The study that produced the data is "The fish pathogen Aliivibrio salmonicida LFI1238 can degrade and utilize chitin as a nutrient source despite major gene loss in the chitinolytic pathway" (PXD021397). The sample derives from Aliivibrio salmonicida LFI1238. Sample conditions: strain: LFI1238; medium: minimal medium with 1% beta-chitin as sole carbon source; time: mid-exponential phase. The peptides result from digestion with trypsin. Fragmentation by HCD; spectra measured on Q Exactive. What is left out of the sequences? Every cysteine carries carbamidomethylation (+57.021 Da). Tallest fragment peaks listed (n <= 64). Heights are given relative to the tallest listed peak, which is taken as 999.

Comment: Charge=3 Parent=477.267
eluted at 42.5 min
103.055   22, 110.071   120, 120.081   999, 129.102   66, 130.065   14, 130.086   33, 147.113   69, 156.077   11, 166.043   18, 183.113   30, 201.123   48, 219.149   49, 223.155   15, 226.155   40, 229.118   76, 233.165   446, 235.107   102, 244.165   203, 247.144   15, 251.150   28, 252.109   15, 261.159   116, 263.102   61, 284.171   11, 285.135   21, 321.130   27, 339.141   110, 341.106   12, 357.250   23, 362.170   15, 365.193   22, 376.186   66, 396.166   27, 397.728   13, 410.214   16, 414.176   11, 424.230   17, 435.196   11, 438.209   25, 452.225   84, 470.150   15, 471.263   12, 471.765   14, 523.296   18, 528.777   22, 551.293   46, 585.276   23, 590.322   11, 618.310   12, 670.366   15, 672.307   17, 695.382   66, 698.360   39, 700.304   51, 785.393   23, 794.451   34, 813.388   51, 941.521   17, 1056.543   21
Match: LFIDFVSNHIPK (confidence 0.99)
Formula: C69H104N16O17; Calculated monoisotopic mass: 1428.7765 Da; Cleavages seen: 8 of 11; Protein match: Transcriptional regulator AphB (aphB, B6EJ38); Protein positions: 280-291; Protein's organism: Aliivibrio salmonicida; Stretches of unproven order: L1-F2, S7-H9
Peak labels:
  147.113 y1+
  244.165 y2+
  357.250 y3+
  695.382 y6+
  794.451 y7+
  397.728 y7++
  941.521 y8+
  471.263 y8++
  1056.543 y9+
  528.777 y9++
  261.159 b2+
  129.102 y1-H2O+
  130.086 y1-NH3+
  226.155 y2-H2O+
  233.165 a2+
  201.123 int ID-CO
  219.149 int FV-CO
  223.155 int HI-CO
  229.118 int ID
  235.107 int DF-CO
  247.144 int FV
  251.150 int HI
  252.109 int NH
  263.102 int DF
  321.130 int SNH-H2O
  339.141 int SNH
  362.170 int DFV
  365.193 int NHI
  376.186 int FID
  438.209 int VSNH
  452.225 int SNHI
  110.071 immonium H
  120.081 immonium F
  471.765 y8++ isotope